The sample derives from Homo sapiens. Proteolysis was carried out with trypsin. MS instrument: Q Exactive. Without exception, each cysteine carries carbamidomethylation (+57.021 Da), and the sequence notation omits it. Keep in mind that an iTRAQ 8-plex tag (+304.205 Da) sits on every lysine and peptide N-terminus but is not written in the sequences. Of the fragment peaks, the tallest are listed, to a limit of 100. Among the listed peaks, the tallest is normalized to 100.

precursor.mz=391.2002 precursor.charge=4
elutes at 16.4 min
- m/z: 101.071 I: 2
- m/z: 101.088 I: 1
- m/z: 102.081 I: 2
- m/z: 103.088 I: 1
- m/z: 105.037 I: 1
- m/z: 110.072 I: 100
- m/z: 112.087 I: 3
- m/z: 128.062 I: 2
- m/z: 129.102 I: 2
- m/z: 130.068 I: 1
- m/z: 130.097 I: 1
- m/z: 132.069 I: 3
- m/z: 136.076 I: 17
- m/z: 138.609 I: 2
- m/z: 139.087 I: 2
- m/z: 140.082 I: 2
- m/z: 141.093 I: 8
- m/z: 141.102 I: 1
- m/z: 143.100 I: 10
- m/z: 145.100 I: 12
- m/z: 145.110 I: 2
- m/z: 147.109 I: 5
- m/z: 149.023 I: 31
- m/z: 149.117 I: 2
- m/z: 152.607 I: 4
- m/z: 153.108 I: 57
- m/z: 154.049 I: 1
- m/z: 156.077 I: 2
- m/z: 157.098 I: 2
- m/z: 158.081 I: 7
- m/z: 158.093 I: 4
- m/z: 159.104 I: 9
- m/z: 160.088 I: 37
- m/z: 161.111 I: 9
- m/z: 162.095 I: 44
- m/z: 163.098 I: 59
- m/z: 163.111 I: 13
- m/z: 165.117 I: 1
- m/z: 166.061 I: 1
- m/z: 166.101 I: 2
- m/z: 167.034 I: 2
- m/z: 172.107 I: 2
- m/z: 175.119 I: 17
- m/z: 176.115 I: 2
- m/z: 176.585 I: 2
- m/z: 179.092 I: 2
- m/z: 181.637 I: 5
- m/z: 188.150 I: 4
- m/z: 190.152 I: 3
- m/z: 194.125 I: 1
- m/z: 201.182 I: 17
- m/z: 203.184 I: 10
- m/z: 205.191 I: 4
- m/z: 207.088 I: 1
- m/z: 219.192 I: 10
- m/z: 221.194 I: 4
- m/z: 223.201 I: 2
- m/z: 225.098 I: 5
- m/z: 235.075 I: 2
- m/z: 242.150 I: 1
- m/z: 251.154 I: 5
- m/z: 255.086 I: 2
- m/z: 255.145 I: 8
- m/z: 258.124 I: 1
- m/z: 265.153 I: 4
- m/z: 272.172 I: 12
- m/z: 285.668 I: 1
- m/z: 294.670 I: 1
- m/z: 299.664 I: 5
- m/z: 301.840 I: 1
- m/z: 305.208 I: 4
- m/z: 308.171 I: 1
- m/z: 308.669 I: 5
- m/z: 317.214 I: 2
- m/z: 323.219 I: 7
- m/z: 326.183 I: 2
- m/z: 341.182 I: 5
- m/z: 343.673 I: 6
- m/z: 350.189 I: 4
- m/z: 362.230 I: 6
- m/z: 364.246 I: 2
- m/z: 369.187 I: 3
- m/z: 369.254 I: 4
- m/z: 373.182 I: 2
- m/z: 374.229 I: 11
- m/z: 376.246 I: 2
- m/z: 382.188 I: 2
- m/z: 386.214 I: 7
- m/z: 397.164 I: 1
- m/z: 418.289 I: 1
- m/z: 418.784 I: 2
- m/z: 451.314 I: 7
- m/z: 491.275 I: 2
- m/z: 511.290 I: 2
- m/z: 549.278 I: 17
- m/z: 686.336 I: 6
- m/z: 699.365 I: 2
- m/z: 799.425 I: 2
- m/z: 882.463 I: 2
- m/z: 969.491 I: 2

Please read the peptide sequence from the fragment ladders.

The precursor, m/z 391.2002 with charge state 4+, has neutral mass 1560.772 Da.

y-ion ladder, read starting at the C-terminus, from H2O plus a proton (19.018):
y1 175.119: +156.101 = R
y2 272.172: +97.053 = P
y3 386.214: +114.042 = N
y4 549.278: +163.064 = Y
y5 686.336: +137.058 = H
y6 799.425: +113.089 = L/I
Last y ion to whole peptide (MH+): 762.35 = a gap that this step does not resolve

What the steps support is <762.35>LHYNPR; they leave the rest open. Mass does not tell L from I, so L stands for either.

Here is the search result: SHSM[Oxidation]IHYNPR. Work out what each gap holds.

The gap of 762.35 is [iTRAQ8plex]-SHSM[Oxidation], calculated 762.364.
Its calculated mass is 1560.777 Da, and the precursor gives 1560.772.

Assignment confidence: very high
Peak labels:
110.072  immonium H
175.119  y_1
136.076  immonium Y
549.278  y_4
272.172  y_2
255.145  y_2-NH3
386.214  y_3
343.673  y_5²⁺
686.336  y_5
308.669  b_3²⁺
299.664  b_3-H2O²⁺
265.153  b_2²⁺
158.093  y_1-NH3
369.187  y_3-NH3
112.087  immonium R-NH3
382.188  b_4²⁺
373.182  b_4-H2O²⁺
882.463  y_7-CH4SO
969.491  y_8-CH4SO
364.246  a_1
511.290  b_2-H2O
799.425  y_6